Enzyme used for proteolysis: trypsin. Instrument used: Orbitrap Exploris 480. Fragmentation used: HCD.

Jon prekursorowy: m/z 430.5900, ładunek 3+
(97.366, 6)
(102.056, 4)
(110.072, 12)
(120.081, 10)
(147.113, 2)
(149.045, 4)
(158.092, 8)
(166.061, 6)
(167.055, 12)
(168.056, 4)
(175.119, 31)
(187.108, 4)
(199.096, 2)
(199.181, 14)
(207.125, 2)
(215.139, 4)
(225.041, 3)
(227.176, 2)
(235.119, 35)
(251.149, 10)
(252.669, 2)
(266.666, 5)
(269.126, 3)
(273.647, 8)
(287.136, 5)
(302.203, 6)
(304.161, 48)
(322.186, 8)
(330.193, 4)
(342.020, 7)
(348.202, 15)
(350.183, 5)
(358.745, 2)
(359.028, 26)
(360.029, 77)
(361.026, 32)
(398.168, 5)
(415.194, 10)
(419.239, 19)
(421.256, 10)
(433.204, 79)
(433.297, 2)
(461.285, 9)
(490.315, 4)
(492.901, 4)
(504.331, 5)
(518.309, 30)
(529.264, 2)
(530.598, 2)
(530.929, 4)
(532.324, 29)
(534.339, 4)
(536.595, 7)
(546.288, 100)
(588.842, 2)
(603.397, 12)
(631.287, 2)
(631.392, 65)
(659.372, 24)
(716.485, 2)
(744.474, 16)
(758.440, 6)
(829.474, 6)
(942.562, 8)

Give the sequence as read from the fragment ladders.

A neutral mass of 1288.748 Da follows from the precursor at m/z 430.5900 with charge 3+.

Beginning at water plus a proton (19.018), read the y ions from the C-terminus:
y1 175.119: +156.101 = R
y2 304.161: +129.042 = E
y3 433.204: +129.043 = E
y4 546.288: +113.084 = L/I
y5 659.372: +113.084 = L/I
y6 758.440: +99.068 = V
y7 829.474: +71.034 = A
y8 942.562: +113.088 = L/I
What is left from the last y ion to MH+: 347.19 = a gap, left open

b ladder, read from the N-terminal end, beginning with a proton (1.007):
b 348.202: +347.195 = a gap, left open
b 461.285: +113.083 = L/I
b 532.324: +71.039 = A
b 631.392: +99.068 = V
b 744.474: +113.082 = L/I

Partial sequence: [347.195 Da]LAVLLEER. I and L are not distinguished.

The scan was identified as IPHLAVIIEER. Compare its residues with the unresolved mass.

The gap of 347.195 is IPH, calculated 347.196.
Peptide mass: 1288.750 Da (calculated).

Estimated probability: 0.99
Peaks accounted for:
- 546.288: y4+
- 433.204: y3+
- 631.392: b6+
- 304.161: y2+
- 235.119: internal PH
- 175.119: y1+
- 518.309: internal PHLAV
- 532.324: b5+
- 659.372: y5+
- 419.239: internal PHLA
- 744.474: b7+
- 348.202: b3+
- 199.181: internal II-CO
- 603.397: a6+
- 110.072: H immonium
- 251.149: internal HL
- 415.194: y3-H2O+
- 421.256: internal HLAV
- 461.285: b4+
- 273.647: y4++
- 942.562: y8+
- 158.092: y1-NH3+
- 322.186: internal HLA
- 758.440: y6+
- 829.474: y7+
- 504.331: a5+
- 287.136: y2-NH3+
- 266.666: b5++
- 102.056: E immonium
- 330.193: y5++
- 588.842: y10++
- 227.176: internal II
- 529.264: y4-NH3+
- 207.125: internal PH-CO
- 716.485: a7+